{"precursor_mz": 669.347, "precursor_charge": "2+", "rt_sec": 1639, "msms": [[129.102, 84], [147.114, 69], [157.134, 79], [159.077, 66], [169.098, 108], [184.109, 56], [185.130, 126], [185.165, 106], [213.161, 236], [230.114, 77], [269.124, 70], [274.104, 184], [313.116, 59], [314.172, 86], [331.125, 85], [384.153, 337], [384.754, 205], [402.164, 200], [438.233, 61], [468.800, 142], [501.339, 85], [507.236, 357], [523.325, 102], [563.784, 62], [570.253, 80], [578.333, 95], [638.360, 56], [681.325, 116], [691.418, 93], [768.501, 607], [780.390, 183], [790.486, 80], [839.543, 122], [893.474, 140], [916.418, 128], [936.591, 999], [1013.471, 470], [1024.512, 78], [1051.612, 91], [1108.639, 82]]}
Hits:
1) LAEMLVQDYGAK (prob. 90%)
Modified residues: none; Chemical formula: C59H96N14O19S; Intensity explained: 16%; Bonds covered: 7 of 11; Precursor neutral mass: 1336.679 Da; Residues whose order the peaks leave open: L1-A2, Q7-D8, Y9-A11
Labelled peaks: 129.102 y1-H2O; 147.114 y1; 157.134 a2; 185.130 b2; 314.172 b3; 438.233 y4; 681.325 y6; 780.390 y7; 893.474 y8; 1024.512 y9

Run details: The sample originates from Desulfofundulus sp. TPOSR. Recorded for this sample: strain: TPOSR (DSM 110707); genome: GCF_011393055.1; material: cells; treatment: lactate (20 mM) as electron donor; time: mid-exponential phase. Digestion: trypsin. How were the spectra acquired? On Orbitrap Exploris 480, using HCD.